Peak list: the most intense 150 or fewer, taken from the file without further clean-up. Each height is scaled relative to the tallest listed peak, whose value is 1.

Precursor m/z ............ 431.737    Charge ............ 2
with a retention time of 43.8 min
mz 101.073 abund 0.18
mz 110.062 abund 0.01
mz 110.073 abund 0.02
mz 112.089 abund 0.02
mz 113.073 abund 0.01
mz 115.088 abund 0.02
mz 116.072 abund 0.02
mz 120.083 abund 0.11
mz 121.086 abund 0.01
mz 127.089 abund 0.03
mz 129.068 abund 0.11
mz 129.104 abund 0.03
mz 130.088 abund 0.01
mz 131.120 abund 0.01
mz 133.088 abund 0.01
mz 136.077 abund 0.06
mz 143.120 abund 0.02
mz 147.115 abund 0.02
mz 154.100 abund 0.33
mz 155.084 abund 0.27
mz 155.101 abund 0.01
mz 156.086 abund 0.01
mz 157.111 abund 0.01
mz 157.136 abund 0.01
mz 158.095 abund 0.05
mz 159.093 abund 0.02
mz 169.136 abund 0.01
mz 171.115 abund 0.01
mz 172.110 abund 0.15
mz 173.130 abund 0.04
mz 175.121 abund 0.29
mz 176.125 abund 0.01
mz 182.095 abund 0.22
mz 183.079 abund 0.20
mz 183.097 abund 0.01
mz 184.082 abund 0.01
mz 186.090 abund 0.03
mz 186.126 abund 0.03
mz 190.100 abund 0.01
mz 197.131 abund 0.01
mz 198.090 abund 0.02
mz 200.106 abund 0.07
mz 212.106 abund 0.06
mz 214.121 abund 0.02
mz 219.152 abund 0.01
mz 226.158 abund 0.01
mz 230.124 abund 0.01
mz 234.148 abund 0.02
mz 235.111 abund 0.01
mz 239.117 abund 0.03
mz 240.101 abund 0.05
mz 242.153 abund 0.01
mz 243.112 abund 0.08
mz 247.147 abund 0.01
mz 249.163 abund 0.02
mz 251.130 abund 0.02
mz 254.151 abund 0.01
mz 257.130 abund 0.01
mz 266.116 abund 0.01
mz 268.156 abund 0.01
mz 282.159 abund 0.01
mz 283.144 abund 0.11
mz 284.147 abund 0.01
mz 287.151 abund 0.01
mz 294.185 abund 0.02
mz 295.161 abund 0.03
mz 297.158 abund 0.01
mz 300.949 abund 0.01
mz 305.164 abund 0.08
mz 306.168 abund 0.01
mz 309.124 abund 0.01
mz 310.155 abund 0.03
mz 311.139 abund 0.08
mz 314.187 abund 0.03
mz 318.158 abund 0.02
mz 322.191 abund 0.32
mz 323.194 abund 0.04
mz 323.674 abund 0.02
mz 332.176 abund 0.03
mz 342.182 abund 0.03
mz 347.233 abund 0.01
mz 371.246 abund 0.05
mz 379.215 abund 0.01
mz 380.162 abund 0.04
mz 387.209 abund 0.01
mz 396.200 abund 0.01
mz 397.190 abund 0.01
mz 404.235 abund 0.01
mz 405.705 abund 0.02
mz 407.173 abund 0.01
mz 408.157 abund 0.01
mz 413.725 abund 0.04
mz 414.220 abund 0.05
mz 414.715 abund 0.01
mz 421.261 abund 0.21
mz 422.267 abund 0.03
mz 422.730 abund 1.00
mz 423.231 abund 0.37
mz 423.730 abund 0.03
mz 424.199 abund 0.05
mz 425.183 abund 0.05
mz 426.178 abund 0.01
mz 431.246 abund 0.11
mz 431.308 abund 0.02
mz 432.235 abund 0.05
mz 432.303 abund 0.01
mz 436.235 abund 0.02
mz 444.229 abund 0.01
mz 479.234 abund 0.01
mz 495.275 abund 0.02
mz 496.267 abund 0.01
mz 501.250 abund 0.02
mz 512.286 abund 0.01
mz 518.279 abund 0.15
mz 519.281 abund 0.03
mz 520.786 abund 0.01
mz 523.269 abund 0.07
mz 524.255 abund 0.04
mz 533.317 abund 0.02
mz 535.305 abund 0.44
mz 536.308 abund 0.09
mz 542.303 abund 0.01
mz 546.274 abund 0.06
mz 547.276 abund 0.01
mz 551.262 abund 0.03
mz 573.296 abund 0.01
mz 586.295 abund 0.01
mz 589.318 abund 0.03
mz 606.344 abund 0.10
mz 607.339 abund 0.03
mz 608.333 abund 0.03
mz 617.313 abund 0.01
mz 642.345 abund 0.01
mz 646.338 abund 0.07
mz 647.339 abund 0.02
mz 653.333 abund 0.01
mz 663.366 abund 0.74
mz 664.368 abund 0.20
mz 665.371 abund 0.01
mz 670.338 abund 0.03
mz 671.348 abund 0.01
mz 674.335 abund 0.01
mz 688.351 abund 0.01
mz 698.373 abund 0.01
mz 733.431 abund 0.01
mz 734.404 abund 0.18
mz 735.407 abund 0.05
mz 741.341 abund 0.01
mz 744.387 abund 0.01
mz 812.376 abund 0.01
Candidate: QAGANVFR 99%
PTMs: none | Molecular formula: C37H59N13O11 | Explained intensity: 73% | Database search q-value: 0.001 | Species: Leuconostoc gelidum | Specificity: one end was not made by the enzyme | Stretches of unproven order: none
Labelled peaks: a1 101.07 | R-NH3 immonium 112.09 | F immonium 120.08 | F immonium iso1 121.09 | int(AG) 129.07 | y1-H2O 157.11 | y1-NH3 158.10 | a2 172.11 | y1 175.12 | y1 iso1 176.13 | b2-H2O 182.10 | b2-NH3 183.08 | b2-H2O iso1 183.10 | b2-NH3 iso1 184.08 | int(AN) 186.09 | int(NV-CO) 186.13 | b2 200.11 | int(NV) 214.12 | int(VF-CO) 219.15 | b3-H2O 239.12 | b3-NH3 240.10 | int(GAN) 243.11 | int(VF) 247.15 | b3 257.13 | y4 2+ 268.16 | y5-NH3 2+ 295.16 | y2-NH3 305.16 | y2-NH3 iso1 306.17 | b4-H2O 310.16 | b4-NH3 311.14 | y2 322.19 | y2 iso1 323.19 | y6-NH3 2+ 323.67 | int(GANV) 342.18 | y3-NH3 404.24 | y3 421.26 | y3 iso1 422.27 | prec-H2O 2+ 422.73 | prec-H2O 2+ iso1 423.23 | prec-H2O 2+ iso2 423.73 | b5-H2O 424.20 | b5-NH3 425.18 | y4-NH3 518.28 | y4-NH3 iso1 519.28 | b6-H2O 523.27 | b6-NH3 524.26 | y4 535.31 | y4 iso1 536.31 | y5-NH3 589.32 | y5 606.34 | y6-NH3 646.34 | y6-NH3 iso1 647.34 | y6 663.37 | y6 iso1 664.37 | y6 iso2 665.37 | b7-H2O 670.34 | b7-H2O iso1 671.35 | b7 688.35 | y7 734.40 | y7 iso1 735.41

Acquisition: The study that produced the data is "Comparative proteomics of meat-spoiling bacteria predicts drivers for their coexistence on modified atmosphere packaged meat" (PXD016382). Recorded for this sample: material: bacterial cells; medium: meat simulation medium; time: exponential growth phase. Digest: trypsin. MS/MS on Q Exactive HF-X, fragmentation by HCD.